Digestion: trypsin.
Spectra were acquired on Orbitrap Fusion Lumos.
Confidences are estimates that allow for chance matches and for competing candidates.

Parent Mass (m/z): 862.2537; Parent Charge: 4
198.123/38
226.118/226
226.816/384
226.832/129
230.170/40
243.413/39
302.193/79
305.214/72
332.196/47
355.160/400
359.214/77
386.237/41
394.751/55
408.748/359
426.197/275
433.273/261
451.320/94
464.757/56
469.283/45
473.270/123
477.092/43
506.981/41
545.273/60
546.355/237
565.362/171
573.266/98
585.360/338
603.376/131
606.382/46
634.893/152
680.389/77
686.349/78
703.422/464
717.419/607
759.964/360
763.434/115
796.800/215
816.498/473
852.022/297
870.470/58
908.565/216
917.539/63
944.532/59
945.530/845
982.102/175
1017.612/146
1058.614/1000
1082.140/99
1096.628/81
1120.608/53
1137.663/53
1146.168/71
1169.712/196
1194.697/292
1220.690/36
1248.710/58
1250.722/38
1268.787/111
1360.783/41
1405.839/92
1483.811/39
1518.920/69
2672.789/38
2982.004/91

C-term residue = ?
Lysine (K)

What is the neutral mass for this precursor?
3444.986 Da, which is the difference m/z − 1.00728 multiplied by 4.

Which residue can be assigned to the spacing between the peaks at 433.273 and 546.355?
The gap is 113.082, which matches leucine or isoleucine (L/I), residue mass 113.084.

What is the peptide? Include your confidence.
(tmtpro)-QIGNVELPQEAFLAILHVGK(tmtpro)DNK(tmtpro)
Estimated probability: 0.99

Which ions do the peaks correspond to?
1058.614: b7
945.530: b6
717.419: b4
703.422: y7 2+
355.160: PQE internal
759.964: y8 2+
585.360: y5 2+
852.022: y10 2+
1194.697: y16 2+
426.197: PQEA internal
433.273: b1
546.355: b2
226.118: PQ internal
908.565: y11 2+
796.800: y16 3+
1169.712: y5
982.102: y12 2+
565.362: y2
634.893: y6 2+
1017.612: y13 2+
603.376: b3
1268.787: y6
1082.140: y14 2+
573.266: PQEAF internal
451.320: y1
1405.839: y7
686.349: PQEAFL internal
680.389: y3
305.214: whole tag
1146.168: y15 2+
1518.920: y8
917.539: a6
1137.663: b8-H2O
332.196: AFL internal
469.283: y7 3+
506.981: y8 3+
1483.811: b11
198.123: PQ-CO internal

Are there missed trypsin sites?
The enzyme failed to cut after K20, giving a count of 1.